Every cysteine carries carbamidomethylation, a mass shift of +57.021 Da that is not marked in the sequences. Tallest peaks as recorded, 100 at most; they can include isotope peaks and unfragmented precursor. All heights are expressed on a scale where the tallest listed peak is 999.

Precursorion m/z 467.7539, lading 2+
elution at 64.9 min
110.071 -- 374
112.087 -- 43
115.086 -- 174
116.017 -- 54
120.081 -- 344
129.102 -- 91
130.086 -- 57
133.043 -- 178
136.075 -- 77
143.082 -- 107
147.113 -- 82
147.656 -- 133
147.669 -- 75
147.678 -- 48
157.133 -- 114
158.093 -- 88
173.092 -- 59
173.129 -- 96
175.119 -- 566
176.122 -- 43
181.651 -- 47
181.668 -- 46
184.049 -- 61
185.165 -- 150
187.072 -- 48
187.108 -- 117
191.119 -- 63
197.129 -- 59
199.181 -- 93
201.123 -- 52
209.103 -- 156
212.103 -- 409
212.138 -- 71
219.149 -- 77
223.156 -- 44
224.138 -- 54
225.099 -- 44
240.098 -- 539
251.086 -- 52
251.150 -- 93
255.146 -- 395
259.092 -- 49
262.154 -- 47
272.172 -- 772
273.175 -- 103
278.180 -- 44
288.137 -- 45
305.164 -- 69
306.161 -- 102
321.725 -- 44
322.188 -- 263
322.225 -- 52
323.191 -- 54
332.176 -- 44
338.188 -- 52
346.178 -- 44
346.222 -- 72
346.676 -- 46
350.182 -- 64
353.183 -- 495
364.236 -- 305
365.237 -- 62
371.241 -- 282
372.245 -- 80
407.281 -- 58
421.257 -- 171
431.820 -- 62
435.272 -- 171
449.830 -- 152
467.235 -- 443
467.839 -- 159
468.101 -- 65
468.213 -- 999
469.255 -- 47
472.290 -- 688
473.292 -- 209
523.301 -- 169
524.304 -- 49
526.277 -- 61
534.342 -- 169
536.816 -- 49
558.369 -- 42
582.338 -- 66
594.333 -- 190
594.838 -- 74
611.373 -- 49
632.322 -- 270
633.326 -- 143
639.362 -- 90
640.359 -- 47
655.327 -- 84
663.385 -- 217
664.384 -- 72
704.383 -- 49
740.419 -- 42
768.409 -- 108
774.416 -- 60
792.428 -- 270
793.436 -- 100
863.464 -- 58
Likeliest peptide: AAEELVFR
Conf.: secure
Modified residues: none; Molecular formula: C42H67N11O13; Theoretical neutral mass: 933.4920 Da; Precursor error: +1.4 ppm; Cleavages seen: 7 of 7; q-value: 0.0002; Protein: ATP-dependent zinc metalloprotease FtsH (ftsH, P9WQN3); Protein positions: 485-492; Organism: Mycobacterium tuberculosis; Neutral mass: 933.493 Da; Stretches of unproven order: none
Identified fragments: R-NH3 immonium (112.087), a2 (115.086), F immonium (120.081), b2 (143.082), y1-NH3 (158.093), y1 (175.119), y1 M+1 (176.122), y2-NH3 (305.164), y2 (322.188), y2 M+1 (323.191), y3 (421.257), y4 (534.342), y5 (663.385), y5 M+1 (664.384), y6-H2O (774.416), y6 (792.428), y6 M+1 (793.436), y7 (863.464)
Probably co-isolated: LLHAFGECTVPR/3 at m/z 467.24, with y2 (272.172), b3 (364.236), y3 (371.241), b4 (435.272), y4 (472.290), b5 (582.338), y5 (632.322), b6 (639.362), b7 (768.409)

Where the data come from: Sampled organism(s): Mycobacterium tuberculosis H37Rv. The sample was digested using trypsin. What were the spectra measured on? Orbitrap Eclipse.